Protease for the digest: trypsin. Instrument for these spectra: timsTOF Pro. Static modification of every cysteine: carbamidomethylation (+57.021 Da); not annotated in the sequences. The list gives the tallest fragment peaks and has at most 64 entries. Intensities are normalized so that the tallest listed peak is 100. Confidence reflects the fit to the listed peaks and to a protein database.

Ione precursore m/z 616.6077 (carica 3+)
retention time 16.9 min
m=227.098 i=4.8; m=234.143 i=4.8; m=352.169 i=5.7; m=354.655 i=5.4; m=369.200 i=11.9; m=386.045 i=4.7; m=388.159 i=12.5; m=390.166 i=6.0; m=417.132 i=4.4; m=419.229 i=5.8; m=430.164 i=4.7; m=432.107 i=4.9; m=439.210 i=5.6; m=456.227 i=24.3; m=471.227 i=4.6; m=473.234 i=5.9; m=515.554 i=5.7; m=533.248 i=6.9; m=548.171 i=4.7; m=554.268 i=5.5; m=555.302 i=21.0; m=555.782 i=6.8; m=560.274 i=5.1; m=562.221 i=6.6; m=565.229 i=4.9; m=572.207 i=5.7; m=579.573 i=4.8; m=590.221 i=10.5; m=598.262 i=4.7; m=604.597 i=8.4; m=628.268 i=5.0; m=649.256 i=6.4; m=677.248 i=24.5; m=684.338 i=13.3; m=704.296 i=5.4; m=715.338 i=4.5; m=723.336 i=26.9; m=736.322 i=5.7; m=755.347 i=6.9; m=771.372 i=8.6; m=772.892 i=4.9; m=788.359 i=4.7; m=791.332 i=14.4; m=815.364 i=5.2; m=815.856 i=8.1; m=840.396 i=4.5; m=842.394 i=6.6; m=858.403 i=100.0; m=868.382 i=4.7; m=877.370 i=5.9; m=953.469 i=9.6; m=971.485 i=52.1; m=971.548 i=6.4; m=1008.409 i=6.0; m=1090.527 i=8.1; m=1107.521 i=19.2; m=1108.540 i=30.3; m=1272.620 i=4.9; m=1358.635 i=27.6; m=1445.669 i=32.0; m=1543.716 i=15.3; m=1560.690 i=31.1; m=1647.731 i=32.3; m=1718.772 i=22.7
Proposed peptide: EASDSSYHISSEVSHGR
Confidence in the match: secure, 99%
Chemical formula: C75H114N24O31
Mass error: -3.7 ppm
Intensity explained: 64%
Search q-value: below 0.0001
Observed mass: 1846.801 Da
Residues whose order the peaks leave open: S6-Y7, H15-R17
Ion assignments:
369.200 y3 +HGR
456.227 y4 +S
555.302 y5 +V
684.338 y6 +E
771.372 y7 +S
858.403 y8 +S
971.485 y9 +I
1108.540 y10 +H
1358.635 y12 +SY
1445.669 y13 +S
723.336 y13 2+
1560.690 y14 +D
1647.731 y15 +S
1718.772 y16 +A
352.169 y3-NH3
439.210 y4-NH3
840.396 y8-H2O
953.469 y9-H2O
1090.527 y10-H2O
815.364 y15-H2O 2+
815.856 y15-NH3 2+
430.164 b8-H2O 2+
388.159 int SYH